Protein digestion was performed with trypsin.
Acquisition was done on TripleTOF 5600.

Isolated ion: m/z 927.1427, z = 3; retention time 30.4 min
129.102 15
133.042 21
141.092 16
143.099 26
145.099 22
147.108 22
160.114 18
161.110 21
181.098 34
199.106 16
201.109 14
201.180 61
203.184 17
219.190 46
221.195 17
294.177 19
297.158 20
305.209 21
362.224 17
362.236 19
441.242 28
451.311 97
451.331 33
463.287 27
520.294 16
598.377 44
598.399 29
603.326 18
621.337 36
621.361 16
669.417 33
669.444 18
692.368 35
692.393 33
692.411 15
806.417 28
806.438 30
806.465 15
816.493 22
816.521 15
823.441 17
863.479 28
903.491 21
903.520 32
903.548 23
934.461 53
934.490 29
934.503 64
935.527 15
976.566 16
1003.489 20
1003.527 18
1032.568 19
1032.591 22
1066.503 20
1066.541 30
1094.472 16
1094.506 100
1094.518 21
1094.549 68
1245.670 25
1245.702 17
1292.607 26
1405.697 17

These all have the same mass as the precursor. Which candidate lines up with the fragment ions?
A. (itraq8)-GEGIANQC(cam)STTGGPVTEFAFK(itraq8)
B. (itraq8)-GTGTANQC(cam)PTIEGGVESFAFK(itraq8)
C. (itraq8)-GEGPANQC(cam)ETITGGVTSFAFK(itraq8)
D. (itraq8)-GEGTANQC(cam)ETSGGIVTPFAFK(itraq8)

B, sequence (itraq8)-GTGTANQC(cam)PTIEGGVESFAFK(itraq8). Ion types: b and y; matched: 6 for A, 17 for B, 6 for C and 5 for D.

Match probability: 99%
Assigned peaks:
133.04  immonium C(cam)
362.24  b1
451.31  y1
463.29  b2
520.29  b3
598.38  y2
621.36  b4
669.42  y3
692.39  b5
806.44  b6
816.49  y4
903.52  y5
934.49  b7
1032.57  y6
1094.52  b8
1245.67  y9
1292.61  b10
1405.70  b11